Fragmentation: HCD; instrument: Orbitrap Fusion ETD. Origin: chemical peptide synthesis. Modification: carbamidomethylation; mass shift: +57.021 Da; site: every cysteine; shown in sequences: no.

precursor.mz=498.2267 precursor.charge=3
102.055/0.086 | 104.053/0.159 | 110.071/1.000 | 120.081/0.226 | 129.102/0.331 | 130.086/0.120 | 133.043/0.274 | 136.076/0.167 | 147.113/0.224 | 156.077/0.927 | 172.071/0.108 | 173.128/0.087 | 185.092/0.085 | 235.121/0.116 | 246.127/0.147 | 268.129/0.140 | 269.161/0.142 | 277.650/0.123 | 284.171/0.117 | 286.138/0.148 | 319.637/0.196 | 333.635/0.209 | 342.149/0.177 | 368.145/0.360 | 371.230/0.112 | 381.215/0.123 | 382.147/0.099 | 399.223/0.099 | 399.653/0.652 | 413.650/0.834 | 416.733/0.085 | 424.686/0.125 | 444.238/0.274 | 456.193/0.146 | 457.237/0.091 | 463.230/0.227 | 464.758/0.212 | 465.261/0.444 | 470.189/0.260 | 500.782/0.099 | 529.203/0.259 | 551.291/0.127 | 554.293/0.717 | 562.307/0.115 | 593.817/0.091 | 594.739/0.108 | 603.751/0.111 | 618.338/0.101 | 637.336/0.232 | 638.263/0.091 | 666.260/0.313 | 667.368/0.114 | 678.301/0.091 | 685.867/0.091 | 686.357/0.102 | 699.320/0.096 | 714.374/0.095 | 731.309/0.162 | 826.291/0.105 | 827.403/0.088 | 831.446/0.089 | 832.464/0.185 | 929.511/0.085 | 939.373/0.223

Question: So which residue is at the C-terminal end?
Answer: Histidine (H)

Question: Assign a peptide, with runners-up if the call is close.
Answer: HFDEHCLPSTIH, 0.99

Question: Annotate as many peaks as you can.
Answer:
mz,ion
102.055,imm(E)
110.071,imm(H)
120.081,imm(F)
133.043,imm(C(cam))
156.077,y1
185.092,int. PS
268.129,int. PST-H2O
269.161,y2
277.650,y5^2
286.138,int. PST
333.635,b5^2
382.147,b3-H2O
399.223,int. LPST
413.650,b6^2
457.237,y4
470.189,b7^2
529.203,b4
554.293,y5
603.751,b10-H2O^2
638.263,a5
666.260,b5
667.368,y6
678.301,y11^2
826.291,b6
827.403,y7
939.373,b7

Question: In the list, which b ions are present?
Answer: b4, b5, b6 and b7.

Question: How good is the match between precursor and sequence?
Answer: Referenced to the computed m/z of 498.2261, the error is +1.2 ppm.

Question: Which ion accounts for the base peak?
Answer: You are looking at imm(H) at m/z 110.071, which corresponds to the immonium ion of histidine.